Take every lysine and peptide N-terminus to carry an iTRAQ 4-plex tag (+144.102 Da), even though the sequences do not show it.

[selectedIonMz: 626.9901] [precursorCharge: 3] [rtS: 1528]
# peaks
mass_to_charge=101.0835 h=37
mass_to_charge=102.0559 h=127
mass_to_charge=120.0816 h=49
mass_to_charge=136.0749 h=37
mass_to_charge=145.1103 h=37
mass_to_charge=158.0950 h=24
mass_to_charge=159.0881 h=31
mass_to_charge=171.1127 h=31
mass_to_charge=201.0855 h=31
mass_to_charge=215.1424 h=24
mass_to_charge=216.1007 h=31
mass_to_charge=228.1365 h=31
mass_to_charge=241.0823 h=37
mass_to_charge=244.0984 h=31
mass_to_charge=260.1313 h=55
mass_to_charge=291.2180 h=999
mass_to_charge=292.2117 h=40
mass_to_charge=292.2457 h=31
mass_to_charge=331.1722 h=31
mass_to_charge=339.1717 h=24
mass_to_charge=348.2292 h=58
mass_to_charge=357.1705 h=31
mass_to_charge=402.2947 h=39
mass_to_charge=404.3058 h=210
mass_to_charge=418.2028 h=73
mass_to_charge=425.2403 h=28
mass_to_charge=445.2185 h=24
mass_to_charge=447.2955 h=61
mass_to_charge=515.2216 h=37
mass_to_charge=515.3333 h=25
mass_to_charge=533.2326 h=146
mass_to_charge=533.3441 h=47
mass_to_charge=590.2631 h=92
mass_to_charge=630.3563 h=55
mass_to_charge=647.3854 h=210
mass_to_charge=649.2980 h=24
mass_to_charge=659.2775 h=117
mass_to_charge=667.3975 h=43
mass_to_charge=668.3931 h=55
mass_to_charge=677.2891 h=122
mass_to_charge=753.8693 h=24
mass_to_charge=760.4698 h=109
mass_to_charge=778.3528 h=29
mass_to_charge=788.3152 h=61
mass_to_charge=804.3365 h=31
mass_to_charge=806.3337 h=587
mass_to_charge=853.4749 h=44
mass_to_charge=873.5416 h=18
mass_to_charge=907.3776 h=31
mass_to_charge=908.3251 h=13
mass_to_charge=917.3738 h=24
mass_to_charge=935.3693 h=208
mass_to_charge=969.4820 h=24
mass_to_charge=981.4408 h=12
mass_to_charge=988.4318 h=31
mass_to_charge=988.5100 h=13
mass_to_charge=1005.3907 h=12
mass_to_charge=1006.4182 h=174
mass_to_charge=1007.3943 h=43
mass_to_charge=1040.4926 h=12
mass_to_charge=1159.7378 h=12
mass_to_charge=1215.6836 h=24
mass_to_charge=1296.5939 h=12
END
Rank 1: DASDGSEEALLNELK
Confidence: near certain, 99%
Modifications: only the fixed ones
Mass error: +1.2 ppm
Share of listed intensity explained: 78%
Bond coverage: 14 of 14
Protein match: Glutathione S-transferase/chloride channel, C-terminal (COLO4_10917, A0A1R3K6F1)
Protein positions: 114-128
Stretches of unproven order: none
Matched peaks: 291.2180 y1, 806.3337 b7, 404.3058 y2, 647.3854 y4, 935.3693 b8, 1006.4182 b9, 533.2326 b4, 102.0559 E immonium, 677.2891 b6, 659.2775 b6-H2O, 760.4698 y5, 590.2631 b5, 418.2028 b3, 788.3152 b7-H2O, 260.1313 b1, 630.3563 y4-NH3, 533.3441 y3, 145.1103 cleaved tag, 515.2216 b4-H2O, 988.4318 b9-H2O, 201.0855 int(EA), 228.1365 int(LN), 331.1722 b2, 907.3776 a8, 515.3333 y3-H2O, 649.2980 a6, 917.3738 b8-H2O, 873.5416 y6

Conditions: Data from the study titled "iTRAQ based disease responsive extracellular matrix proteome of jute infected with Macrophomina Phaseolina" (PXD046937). Sample origin: Corchorus olitorius. Recorded for this sample: run type: fraction series; material: seedling extracellular matrix; extract: CaCl2-extracted cell wall proteins; itraq mix: uninfected control (114), Macrophomina phaseolina infected 24 h (115), 48 h (116), 96 h (117); fraction: SCX fraction 6. Proteolytic enzyme: trypsin. Instrument used: TripleTOF 6600.